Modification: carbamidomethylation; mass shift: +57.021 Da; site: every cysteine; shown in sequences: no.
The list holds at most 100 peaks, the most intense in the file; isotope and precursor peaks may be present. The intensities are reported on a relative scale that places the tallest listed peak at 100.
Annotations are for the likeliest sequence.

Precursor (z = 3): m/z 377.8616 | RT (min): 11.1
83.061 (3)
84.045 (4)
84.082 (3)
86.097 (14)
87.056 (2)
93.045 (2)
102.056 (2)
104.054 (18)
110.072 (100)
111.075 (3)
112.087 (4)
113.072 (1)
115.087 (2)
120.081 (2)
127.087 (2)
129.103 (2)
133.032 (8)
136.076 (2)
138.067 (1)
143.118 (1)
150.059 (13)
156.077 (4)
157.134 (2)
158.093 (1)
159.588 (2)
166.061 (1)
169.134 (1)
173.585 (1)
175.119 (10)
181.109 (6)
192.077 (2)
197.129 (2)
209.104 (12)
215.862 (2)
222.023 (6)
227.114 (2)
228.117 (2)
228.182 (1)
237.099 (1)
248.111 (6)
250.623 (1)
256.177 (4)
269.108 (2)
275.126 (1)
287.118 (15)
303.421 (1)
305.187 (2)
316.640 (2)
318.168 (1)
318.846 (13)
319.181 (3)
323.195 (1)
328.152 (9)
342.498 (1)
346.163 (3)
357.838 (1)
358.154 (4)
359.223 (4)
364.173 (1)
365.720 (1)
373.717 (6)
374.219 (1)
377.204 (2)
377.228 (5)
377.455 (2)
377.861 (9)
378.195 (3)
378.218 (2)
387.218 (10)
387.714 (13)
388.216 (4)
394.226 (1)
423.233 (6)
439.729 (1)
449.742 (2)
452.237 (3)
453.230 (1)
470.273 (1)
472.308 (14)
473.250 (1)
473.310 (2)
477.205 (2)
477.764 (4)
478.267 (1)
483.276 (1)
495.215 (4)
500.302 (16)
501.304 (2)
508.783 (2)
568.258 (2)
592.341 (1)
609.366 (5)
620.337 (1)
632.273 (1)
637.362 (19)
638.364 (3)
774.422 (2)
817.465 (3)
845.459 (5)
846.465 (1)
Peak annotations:
- y1, 150.059
- y2, 287.118
- y3, 358.154
- y4, 495.215
- y4^2, 248.111
- y5, 632.273
- y5^2, 316.640
- b2, 256.177
- b3, 387.218
- b4, 500.302
- b5, 637.362
- b6, 774.422
- b6^2, 387.714
- b7, 845.459
- b7^2, 423.233
- y2-18, 269.108
- y4-18, 477.205
- b2-17^2, 120.081
- b4-17, 483.276
- b5-17, 620.337
- a2, 228.182
- a3, 359.223
- a4, 472.308
- a5, 609.366
- a7, 817.465
- precursor^3, 377.861
- internal HA-28, 181.109
- internal HA, 209.104
- internal HH, 275.126
- internal HHA, 346.163
- imm(L/I), 86.097
- imm(M), 104.054
- imm(H), 110.072
- imm(R-17), 112.087
- imm(H)+i, 111.075
- precursor^3+i, 378.195
- b6^2+i, 388.216
- a4+i, 473.310
- b4+i, 501.304
- b5+i, 638.364
- b7+i, 846.465
Candidate: RVMLHHAHM (firm)
PTMs: none | Formula: C48H78N18O10S2 | Mass error: +3.5 ppm | Backbone bonds with an ion: 7 of 8 | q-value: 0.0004 | From protein: Putative ABC-type transport system, ATPase and permease component (NITINOP_0489, A0A0S4KQ57) | Protein positions: 550-558 | Species: Candidatus Nitrospira | Residues the ladder does not order: R1-V2

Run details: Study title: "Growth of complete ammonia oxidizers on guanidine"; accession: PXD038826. The sample material stems from Candidatus Nitrospira inopinata. Enzyme: trypsin. Precursors were fragmented using HCD; instrument: Q Exactive HF.